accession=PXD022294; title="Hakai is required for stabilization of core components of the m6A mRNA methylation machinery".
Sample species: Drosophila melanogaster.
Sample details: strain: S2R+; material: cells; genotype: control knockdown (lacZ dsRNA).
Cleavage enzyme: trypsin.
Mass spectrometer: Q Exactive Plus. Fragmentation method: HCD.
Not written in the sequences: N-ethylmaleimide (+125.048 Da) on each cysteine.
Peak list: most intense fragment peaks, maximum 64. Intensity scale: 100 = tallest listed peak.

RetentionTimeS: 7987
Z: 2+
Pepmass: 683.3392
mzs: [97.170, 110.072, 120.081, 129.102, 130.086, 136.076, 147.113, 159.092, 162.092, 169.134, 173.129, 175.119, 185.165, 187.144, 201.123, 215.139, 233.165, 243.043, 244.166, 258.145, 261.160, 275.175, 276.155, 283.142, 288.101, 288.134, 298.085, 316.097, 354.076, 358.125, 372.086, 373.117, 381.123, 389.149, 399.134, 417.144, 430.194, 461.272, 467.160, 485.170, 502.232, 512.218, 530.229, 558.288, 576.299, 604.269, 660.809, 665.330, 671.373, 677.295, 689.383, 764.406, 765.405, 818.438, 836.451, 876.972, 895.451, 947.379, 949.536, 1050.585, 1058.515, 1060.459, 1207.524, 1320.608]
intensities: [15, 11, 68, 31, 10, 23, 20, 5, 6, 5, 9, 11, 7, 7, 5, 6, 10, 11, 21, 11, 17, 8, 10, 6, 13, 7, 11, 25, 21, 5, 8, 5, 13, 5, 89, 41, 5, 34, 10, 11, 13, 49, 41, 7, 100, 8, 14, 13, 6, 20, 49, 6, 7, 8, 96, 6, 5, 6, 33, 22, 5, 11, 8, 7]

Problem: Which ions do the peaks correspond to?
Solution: 147.113 is y(1), 276.155 is y(2), 461.272 is y(4), 576.299 is y(5), 689.383 is y(6), 836.451 is y(7), 949.536 is y(8), 1050.585 is y(9), 316.097 is b(2), 417.144 is b(3), 530.229 is b(4), 677.295 is b(5), 129.102 is y(1)-H2O, 130.086 is y(1)-NH3, 258.145 is y(2)-H2O, 558.288 is y(5)-H2O, 671.373 is y(6)-H2O, 818.438 is y(7)-H2O, 298.085 is b(2)-H2O, 399.134 is b(3)-H2O, 512.218 is b(4)-H2O, 288.101 is a(2), 389.149 is a(3), 502.232 is a(4), 187.144 is int(TI-CO), 215.139 is int(TI), 233.165 is int(IF-CO), 261.160 is int(IF), 430.194 is int(N[Deamidated]GKE), 120.081 is immonium F

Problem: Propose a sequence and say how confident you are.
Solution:
1. CSTIFIN[Deamidated]GKEK, probability 0.99

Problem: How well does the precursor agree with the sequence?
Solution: m/z (calc) = 683.3396; error = -0.6 ppm.

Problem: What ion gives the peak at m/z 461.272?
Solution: Identity of m/z 461.272: y(4) - the last 4 residues (GKEK), charge 1+.

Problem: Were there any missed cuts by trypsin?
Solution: 1 missed: after K9.